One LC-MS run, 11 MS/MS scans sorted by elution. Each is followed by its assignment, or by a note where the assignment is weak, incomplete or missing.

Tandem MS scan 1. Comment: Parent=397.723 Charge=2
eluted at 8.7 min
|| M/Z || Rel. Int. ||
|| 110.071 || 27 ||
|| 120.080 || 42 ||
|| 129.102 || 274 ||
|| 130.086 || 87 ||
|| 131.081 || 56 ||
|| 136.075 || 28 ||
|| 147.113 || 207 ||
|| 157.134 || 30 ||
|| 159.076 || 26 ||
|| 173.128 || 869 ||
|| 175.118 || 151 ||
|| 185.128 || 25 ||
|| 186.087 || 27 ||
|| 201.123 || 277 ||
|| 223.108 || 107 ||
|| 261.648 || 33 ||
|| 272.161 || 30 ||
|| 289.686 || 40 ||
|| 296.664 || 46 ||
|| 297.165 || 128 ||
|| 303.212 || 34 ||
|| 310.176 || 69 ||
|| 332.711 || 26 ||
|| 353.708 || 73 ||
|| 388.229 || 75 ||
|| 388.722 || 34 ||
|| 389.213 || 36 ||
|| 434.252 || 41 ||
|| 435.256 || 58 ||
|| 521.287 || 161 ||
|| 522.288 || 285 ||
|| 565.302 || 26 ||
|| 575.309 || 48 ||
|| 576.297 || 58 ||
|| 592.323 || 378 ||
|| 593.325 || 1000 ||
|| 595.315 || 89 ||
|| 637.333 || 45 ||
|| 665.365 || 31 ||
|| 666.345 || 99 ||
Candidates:
#1 KTGDFVK (0.90)
Intensity explained: 16%
Observed mass: 793.431 Da
Ion assignments: 120.08 imm(F) | 129.10 y1-H2O | 130.09 y1-NH3 | 147.11 y1 | 388.72 precursor-H2O²⁺ | 389.21 precursor-NH3²⁺ | 565.30 y5 | 666.35 y6

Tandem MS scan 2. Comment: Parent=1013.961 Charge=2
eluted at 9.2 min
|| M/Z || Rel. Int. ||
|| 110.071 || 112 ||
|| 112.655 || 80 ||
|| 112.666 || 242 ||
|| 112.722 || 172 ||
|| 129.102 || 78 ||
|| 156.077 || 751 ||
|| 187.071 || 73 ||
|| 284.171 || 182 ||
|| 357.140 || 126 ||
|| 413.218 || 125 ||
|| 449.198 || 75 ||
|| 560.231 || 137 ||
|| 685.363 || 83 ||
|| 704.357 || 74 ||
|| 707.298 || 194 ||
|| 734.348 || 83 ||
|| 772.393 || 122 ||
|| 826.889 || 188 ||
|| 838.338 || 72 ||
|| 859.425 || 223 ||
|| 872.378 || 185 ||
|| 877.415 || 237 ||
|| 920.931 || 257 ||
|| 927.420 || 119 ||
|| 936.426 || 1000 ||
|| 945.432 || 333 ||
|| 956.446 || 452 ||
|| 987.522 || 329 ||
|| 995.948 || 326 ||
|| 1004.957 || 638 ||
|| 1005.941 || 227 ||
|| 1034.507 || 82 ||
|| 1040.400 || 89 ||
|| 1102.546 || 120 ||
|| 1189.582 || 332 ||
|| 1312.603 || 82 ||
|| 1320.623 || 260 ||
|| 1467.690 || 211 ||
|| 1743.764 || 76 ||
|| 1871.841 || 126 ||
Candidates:
#1 DASTGQFMSDKSSGSKEKH (0.99)
Intensity explained: 80%
Observed mass: 2025.907 Da
Ion assignments: 110.07 imm(H) | 156.08 y1 | 187.07 b2 | 284.17 y2 | 357.14 b4-H2O | 413.22 y3 | 560.23 b6 | 685.36 y6 | 707.30 b7 | 734.35 y13²⁺ | 772.39 y7 | 826.89 y15²⁺ | 838.34 b8 | 859.43 y8 | 872.38 b17²⁺ | 877.42 y16²⁺ | 920.93 y17²⁺ | 927.42 b18-H2O²⁺ | 936.43 b18²⁺ | 956.45 y18²⁺ | 987.52 y9 | 1004.96 precursor-H2O²⁺ | 1040.40 b10 | 1102.55 y10 | 1189.58 y11 | 1320.62 y12 | 1467.69 y13 | 1743.76 b17 | 1871.84 b18

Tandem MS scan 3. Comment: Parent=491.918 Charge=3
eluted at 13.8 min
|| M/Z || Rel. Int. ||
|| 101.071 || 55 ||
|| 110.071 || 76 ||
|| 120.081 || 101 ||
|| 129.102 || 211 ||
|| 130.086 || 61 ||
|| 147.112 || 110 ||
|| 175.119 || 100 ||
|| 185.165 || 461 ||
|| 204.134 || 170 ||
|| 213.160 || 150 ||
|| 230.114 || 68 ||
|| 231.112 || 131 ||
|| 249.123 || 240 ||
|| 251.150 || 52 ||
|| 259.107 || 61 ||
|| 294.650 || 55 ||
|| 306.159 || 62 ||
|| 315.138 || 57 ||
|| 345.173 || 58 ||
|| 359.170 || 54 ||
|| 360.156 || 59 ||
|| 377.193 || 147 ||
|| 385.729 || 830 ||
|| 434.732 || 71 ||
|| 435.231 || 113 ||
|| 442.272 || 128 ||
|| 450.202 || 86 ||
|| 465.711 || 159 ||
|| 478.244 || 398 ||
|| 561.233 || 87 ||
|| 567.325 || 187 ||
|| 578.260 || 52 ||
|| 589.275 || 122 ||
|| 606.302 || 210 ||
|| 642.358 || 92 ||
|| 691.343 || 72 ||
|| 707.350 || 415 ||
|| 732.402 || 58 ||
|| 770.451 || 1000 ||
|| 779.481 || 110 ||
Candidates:
#1 SKHESTLLQGMDK (0.90)
Intensity explained: 12%
Observed mass: 1472.732 Da
Ion assignments: 101.07 imm(Q) | 110.07 imm(H) | 129.10 y1-H2O | 130.09 y1-NH3 | 147.11 y1 | 450.20 y4 | 561.23 y5-NH3 | 578.26 y5 | 691.34 y6
Probably mixed in: EFTQTAMR [z=2] - 175.12 y1 | 306.16 y2 | 377.19 y3 | 478.24 y4 | 606.30 y5 | 707.35 y6

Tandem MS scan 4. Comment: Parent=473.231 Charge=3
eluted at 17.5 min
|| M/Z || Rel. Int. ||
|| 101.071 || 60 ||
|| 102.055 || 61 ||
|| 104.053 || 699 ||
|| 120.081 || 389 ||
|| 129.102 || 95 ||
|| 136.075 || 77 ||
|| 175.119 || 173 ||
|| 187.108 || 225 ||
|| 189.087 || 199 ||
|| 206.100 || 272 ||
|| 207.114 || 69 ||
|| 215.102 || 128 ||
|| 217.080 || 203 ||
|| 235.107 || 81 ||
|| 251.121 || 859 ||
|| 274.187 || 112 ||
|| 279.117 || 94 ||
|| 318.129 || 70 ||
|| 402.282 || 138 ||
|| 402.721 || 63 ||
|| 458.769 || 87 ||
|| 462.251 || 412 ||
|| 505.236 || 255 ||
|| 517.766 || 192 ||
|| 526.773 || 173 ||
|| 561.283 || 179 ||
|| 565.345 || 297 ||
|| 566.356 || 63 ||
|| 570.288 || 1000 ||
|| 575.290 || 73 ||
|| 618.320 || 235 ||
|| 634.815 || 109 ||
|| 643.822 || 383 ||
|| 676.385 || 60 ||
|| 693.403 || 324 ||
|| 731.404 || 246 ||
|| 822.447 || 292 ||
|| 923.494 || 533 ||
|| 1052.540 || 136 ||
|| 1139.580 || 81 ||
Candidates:
#1 MFSETEQYKVR (0.99)
Intensity explained: 80%
Observed mass: 1416.671 Da
Ion assignments: 101.07 imm(Q) | 102.06 imm(E) | 104.05 imm(M) | 120.08 imm(F) | 136.08 imm(Y) | 175.12 y1 | 189.09 internal SE-CO | 207.11 internal FS-CO | 217.08 internal SE | 235.11 internal FS | 251.12 a2 | 274.19 y2 | 279.12 b2 | 318.13 internal SET | 402.28 y3 | 402.72 y6-H2O²⁺ | 462.25 y7²⁺ | 517.77 y8-H2O²⁺ | 526.77 y8²⁺ | 561.28 y9-H2O²⁺ | 565.35 y4 | 570.29 y9²⁺ | 634.82 y10-H2O²⁺ | 643.82 y10²⁺ | 693.40 y5 | 822.45 y6 | 923.49 y7 | 1052.54 y8

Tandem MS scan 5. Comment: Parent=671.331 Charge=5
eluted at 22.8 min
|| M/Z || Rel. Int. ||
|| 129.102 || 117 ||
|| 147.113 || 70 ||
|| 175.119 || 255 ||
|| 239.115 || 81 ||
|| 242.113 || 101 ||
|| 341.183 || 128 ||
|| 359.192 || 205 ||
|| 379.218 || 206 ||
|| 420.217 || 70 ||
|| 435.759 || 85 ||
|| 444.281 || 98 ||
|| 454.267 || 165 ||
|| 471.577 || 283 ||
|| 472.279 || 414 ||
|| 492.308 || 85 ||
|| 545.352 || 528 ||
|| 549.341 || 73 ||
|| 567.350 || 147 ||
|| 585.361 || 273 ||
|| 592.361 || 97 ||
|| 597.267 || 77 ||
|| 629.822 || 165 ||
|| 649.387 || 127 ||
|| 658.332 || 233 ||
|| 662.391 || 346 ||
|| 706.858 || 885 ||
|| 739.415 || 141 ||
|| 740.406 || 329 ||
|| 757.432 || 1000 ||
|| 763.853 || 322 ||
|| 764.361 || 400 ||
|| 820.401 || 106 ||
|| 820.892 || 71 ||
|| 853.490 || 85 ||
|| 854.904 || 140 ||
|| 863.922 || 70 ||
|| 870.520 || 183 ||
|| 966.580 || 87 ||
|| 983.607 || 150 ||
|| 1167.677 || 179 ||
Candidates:
#1 THDATAMTAAERGVNISVDPGPADSVSARDAAAK (0.90)
Intensity explained: 35%
Observed mass: 3351.619 Da
Ion assignments: 129.10 y1-H2O | 147.11 y1 | 239.12 b2 | 420.22 y13³⁺ | 471.58 y15³⁺ | 597.27 b6 | 629.82 y13²⁺ | 658.33 y14²⁺ | 706.86 y15²⁺ | 763.85 b15²⁺ | 764.36 y16²⁺ | 820.40 b16²⁺ | 854.90 b17-H2O²⁺ | 863.92 b17²⁺
Probably mixed in: ASTVLIPDTIRR [z=2] - 175.12 y1 | 359.19 b4 | 472.28 b5 | 545.35 y4 | 585.36 b6 | 757.43 y6 | 870.52 y7 | 983.61 y8 | 1167.68 b11

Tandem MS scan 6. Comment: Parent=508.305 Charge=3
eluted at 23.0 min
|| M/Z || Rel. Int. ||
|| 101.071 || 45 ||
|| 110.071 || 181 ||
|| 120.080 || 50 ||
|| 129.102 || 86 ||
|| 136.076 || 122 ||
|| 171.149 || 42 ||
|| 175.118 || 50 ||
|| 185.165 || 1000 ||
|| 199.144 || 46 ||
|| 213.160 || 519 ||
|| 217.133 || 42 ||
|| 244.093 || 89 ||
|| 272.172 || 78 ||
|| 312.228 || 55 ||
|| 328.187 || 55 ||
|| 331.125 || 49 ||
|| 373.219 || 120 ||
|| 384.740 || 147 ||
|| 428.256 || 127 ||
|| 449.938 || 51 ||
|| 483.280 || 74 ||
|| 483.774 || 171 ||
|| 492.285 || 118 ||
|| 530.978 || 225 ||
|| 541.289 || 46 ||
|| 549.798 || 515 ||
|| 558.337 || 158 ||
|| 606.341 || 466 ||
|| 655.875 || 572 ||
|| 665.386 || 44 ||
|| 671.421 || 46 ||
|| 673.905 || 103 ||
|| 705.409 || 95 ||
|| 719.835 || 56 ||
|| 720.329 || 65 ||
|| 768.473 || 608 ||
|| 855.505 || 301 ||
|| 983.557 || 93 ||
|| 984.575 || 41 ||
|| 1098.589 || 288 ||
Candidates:
#1 LVVIDQSPIGKTPR (0.99)
Intensity explained: 85%
Observed mass: 1521.893 Da
Ion assignments: 101.07 imm(Q) | 171.15 internal VV-CO | 175.12 y1 | 185.17 a2 | 199.14 internal VV | 213.16 b2 | 244.09 internal DQ | 272.17 y2 | 312.23 b3 | 328.19 internal VID | 331.13 internal DQS | 373.22 y3 | 384.74 y7²⁺ | 428.26 y8²⁺ | 483.28 y9-H2O²⁺ | 483.77 y9-NH3²⁺ | 492.29 y9²⁺ | 541.29 y10-NH3²⁺ | 549.80 y10²⁺ | 558.34 y5 | 606.34 y11²⁺ | 655.88 y12²⁺ | 671.42 y6 | 705.41 y13²⁺ | 768.47 y7 | 855.51 y8 | 983.56 y9 | 1098.59 y10

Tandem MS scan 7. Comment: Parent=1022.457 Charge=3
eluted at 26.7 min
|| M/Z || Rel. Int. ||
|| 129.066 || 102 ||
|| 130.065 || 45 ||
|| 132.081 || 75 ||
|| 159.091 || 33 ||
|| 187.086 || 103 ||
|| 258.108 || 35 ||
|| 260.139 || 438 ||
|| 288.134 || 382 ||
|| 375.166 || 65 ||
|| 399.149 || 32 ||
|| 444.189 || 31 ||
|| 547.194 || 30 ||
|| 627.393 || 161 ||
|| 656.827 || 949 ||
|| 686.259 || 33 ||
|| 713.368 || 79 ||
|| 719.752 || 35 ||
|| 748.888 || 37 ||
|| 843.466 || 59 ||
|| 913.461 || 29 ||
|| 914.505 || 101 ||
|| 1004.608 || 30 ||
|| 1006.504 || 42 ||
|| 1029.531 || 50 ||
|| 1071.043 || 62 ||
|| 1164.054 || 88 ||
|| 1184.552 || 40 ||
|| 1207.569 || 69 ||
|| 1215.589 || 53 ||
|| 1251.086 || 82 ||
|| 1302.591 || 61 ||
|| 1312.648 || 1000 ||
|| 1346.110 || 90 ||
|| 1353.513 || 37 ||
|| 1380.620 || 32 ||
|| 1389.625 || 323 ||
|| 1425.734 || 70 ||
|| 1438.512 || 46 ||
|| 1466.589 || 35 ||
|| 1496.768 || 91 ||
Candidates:
#1 TWSSCSSGEEADESIAIPGEDASEPVQRK (0.99)
Intensity explained: 88%
Observed mass: 3064.349 Da
Ion assignments: 159.09 imm(W) | 260.14 a2 | 288.13 b2 | 375.17 b3 | 399.15 internal PGED | 444.19 b4-H2O | 547.19 b5-H2O | 627.39 y5 | 656.83 y12²⁺ | 713.37 y13²⁺ | 748.89 y14²⁺ | 843.47 y7 | 913.46 y17²⁺ | 914.51 y8 | 1006.50 y19²⁺ | 1029.53 y9 | 1164.05 y22²⁺ | 1207.57 y23²⁺ | 1215.59 y11 | 1251.09 y24²⁺ | 1302.59 y25²⁺ | 1312.65 y12 | 1346.11 y26²⁺ | 1380.62 y27-H2O²⁺ | 1389.63 y27²⁺ | 1425.73 y13 | 1438.51 b14-H2O | 1496.77 y14

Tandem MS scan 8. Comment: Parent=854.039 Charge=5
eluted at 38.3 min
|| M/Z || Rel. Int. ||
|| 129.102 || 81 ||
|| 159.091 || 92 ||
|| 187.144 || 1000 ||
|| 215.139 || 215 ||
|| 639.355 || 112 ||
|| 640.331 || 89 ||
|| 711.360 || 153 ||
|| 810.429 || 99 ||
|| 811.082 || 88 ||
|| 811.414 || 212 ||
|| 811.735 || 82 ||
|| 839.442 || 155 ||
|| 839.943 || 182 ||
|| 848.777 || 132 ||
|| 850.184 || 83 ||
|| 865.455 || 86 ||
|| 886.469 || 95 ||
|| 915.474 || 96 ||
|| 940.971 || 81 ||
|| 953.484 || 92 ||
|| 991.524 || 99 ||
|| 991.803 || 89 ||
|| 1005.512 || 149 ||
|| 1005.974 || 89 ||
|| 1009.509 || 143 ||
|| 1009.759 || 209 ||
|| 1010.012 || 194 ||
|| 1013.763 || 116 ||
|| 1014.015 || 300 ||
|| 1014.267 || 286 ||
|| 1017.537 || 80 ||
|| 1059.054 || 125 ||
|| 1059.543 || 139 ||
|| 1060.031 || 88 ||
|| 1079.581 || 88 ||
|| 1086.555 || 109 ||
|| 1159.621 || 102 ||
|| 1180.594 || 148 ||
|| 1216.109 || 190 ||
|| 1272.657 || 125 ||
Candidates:
#1 TIGAVRPSAPESQNNSLLANEGMYTKKELQDLVAYCKAR (0.90)
Intensity explained: 48%
Observed mass: 4265.159 Da
Ion assignments: 187.14 a2 | 215.14 b2 | 640.33 y5 | 711.36 y6 | 810.43 y7 | 811.08 y21³⁺ | 811.41 y21³⁺ isotope | 848.78 y22³⁺ | 886.47 y23³⁺ | 915.47 y24³⁺ | 953.48 b27³⁺ | 1059.05 y18²⁺ | 1079.58 b11 | 1180.59 y20²⁺ | 1216.11 y21²⁺ | 1272.66 y22²⁺

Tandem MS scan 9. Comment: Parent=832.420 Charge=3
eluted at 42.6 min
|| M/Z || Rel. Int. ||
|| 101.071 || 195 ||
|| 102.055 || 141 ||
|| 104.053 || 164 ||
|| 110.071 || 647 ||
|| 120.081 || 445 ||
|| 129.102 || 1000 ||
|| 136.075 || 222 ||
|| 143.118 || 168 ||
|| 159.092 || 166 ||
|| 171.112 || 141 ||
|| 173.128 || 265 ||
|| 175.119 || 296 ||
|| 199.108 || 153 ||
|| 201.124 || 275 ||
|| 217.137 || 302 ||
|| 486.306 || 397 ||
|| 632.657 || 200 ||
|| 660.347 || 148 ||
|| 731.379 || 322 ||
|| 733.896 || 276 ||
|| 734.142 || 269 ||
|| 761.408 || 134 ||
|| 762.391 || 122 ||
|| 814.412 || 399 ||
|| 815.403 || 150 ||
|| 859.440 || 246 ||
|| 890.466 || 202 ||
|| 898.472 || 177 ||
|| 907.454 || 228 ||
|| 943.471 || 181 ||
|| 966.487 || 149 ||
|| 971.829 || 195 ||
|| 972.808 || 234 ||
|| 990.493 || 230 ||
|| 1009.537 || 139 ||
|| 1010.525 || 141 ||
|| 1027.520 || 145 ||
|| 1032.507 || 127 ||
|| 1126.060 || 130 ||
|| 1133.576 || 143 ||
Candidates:
#1 TPVEAIAWPDQFIEHGSESILR (0.90)
Intensity explained: 36%
Observed mass: 2494.238 Da
Ion assignments: 101.07 imm(Q) | 102.06 imm(E) | 110.07 imm(H) | 120.08 imm(F) | 159.09 imm(W) | 171.11 a2 | 175.12 y1 | 199.11 b2 | 761.41 y7 | 814.41 y14²⁺ | 898.47 y8 | 907.45 y15²⁺ | 990.49 y17-H2O²⁺ | 1027.52 y9

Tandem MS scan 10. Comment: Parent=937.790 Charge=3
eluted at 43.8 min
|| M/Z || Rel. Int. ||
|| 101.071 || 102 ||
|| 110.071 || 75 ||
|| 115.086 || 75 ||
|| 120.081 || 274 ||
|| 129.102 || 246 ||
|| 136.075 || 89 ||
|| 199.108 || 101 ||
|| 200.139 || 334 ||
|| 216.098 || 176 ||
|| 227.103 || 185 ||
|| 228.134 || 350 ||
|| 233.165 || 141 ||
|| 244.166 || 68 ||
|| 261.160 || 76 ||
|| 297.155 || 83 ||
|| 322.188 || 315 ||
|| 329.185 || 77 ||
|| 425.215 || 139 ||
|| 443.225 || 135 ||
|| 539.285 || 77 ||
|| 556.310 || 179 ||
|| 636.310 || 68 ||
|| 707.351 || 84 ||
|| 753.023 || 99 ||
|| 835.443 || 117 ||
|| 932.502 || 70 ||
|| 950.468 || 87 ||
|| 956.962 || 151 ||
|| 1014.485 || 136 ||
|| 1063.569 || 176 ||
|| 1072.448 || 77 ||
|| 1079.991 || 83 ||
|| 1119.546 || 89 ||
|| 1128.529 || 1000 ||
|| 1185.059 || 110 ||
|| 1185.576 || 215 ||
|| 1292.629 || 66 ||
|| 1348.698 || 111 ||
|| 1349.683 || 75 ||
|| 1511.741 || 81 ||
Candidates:
#1 NLSQLPMDGGWTYGEVLDKAAAGDFR (0.99)
Intensity explained: 74%
Observed mass: 2810.348 Da
Ion assignments: 101.07 imm(Q) | 120.08 imm(F) | 136.08 imm(Y) | 200.14 a2 | 216.10 internal SQ | 228.13 b2 | 297.16 b3-H2O | 322.19 y2 | 329.19 internal LSQ | 425.22 b4-H2O | 443.23 b4 | 539.29 b5-NH3 | 556.31 b5 | 636.31 y6 | 707.35 y7 | 835.44 y8 | 950.47 y9 | 956.96 y18²⁺ | 1014.49 y19²⁺ | 1063.57 y10 | 1079.99 y20²⁺ | 1128.53 y21²⁺ | 1185.06 y22²⁺ | 1292.63 y24²⁺ | 1348.70 y13 | 1511.74 y14

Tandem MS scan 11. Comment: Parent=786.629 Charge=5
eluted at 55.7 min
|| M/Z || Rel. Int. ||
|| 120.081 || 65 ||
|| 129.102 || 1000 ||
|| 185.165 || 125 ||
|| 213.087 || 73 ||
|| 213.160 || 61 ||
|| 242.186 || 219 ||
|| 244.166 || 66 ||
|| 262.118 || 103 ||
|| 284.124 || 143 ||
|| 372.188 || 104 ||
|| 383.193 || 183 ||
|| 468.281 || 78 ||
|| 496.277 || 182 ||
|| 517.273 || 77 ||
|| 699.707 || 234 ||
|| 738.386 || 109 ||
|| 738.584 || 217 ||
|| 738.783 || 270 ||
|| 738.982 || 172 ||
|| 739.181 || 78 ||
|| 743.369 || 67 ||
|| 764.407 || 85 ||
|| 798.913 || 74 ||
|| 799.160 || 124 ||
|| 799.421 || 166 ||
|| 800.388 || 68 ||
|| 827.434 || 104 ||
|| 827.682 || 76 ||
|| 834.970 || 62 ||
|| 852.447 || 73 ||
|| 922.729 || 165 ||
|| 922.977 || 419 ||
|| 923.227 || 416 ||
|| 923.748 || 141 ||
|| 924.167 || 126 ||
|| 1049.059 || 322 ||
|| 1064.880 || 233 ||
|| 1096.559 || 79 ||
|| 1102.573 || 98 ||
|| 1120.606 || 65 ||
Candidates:
#1 LKPDAVLPEELKEVEAAPEAMAAALFDLLRERTHR (0.60)
Observed mass: 3928.109 Da
Ion assignments: 120.08 imm(F) | 242.19 b2 | 699.71 y18³⁺ | 738.39 y33⁵⁺ | 738.58 y33⁵⁺ isotope | 738.78 y33⁵⁺ 2nd isotope | 738.98 y33⁵⁺ 3rd isotope | 834.97 y14²⁺ | 1049.06 y18²⁺ | 1064.88 y28³⁺ | 1102.57 y29³⁺

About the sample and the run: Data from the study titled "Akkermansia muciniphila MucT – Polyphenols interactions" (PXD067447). This one is from Akkermansia muciniphila ATCC BAA-835. Recorded for this sample: strain: MucT (ATCC BAA-835); material: cells; medium: basal medium; treatment: vehicle control; time: 21 h. Digestion protease: trypsin. The peptide ions were fragmented by HCD; the mass spectrometer was Orbitrap Exploris 480.